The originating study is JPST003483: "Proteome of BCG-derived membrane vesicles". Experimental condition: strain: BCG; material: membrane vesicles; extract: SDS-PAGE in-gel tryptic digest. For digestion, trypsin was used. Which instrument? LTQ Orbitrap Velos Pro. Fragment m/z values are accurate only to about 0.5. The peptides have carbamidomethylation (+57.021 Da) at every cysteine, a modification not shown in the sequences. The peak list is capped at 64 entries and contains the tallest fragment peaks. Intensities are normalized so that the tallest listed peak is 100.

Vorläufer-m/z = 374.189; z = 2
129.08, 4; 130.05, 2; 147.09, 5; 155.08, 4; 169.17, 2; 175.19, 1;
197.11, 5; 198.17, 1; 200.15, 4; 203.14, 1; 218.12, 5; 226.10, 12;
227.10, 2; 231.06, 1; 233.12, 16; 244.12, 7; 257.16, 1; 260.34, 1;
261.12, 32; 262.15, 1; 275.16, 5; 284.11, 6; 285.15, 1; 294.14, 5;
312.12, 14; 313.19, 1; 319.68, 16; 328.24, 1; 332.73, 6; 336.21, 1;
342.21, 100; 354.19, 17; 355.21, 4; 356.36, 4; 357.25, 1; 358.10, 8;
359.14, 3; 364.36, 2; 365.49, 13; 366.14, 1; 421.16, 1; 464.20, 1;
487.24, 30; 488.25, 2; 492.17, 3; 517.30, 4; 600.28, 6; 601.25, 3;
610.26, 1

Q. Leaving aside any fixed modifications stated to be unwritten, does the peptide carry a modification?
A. Yes, modified as follows: oxidation on M1.

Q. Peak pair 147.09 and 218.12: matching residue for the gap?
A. They sit 71.03 apart, and that matches alanine (A) (residue mass 71.04).

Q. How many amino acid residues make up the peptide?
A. 7 residues long.

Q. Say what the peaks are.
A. 147.09 -> y1 +K, 218.12 -> y2 +A, 275.16 -> y3 +G, 487.24 -> y5 +DP, 600.28 -> y6 +L, 261.12 -> b2 +M(ox)L, 601.25 -> b6, 129.08 -> y1-H2O, 200.15 -> y2-H2O, 354.19 -> y4-H2O, 358.10 -> b3-H2O, 233.12 -> a2, 365.49 -> precursor-H2O²⁺, 488.25 -> y5 iso1

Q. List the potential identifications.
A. M(ox)LDPGAK
Conf.: high